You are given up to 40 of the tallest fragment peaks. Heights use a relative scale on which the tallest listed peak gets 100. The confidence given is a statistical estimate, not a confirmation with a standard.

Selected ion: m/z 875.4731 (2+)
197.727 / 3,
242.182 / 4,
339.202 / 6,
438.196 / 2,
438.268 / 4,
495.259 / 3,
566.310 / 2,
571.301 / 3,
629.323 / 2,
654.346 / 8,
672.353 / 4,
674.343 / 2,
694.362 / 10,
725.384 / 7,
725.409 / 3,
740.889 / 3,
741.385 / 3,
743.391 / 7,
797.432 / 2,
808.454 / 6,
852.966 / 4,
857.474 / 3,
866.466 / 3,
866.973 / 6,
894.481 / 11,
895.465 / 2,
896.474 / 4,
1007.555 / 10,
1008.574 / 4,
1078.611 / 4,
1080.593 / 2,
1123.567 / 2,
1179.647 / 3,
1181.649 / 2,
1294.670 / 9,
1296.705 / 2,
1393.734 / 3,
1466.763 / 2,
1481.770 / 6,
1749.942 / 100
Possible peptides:
* [Carbamidomethyl]-VLSVDTALSIQAHPNK	very likely
Elemental formula: C76H128N22O25
Precursor mass error: -6.0 ppm
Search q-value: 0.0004
From protein: Mannose-6-phosphate isomerase (Mpi, Q924M7)
Protein positions: 100-115
Order not fixed by the main ion series: S9-I10, H13-K16
Peaks accounted for: 242.182 (a2) | 339.202 (b3-H2O) | 438.268 (b4-H2O) | 495.259 (y4) | 566.310 (y5) | 571.301 (b5) | 654.346 (b6-H2O) | 672.353 (b6) | 694.362 (y6) | 725.384 (b7-H2O) | 740.889 (y14²⁺) | 741.385 (y14²⁺ M+1) | 743.391 (b7) | 797.432 (y15²⁺) | 866.466 (precursor-H2O²⁺) | 866.973 (precursor-NH3²⁺) | 894.481 (y8) | 1007.555 (y9) | 1078.611 (y10) | 1179.647 (y11) | 1294.670 (y12) | 1393.734 (y13) | 1749.942 (precursor)

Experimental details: The material is from Mus musculus. Sample details: material: sperm; genotype: wild type; extract: urea lysate, trypsin digest. Peptides were generated by digestion with trypsin. Note that the instrument was timsTOF Pro.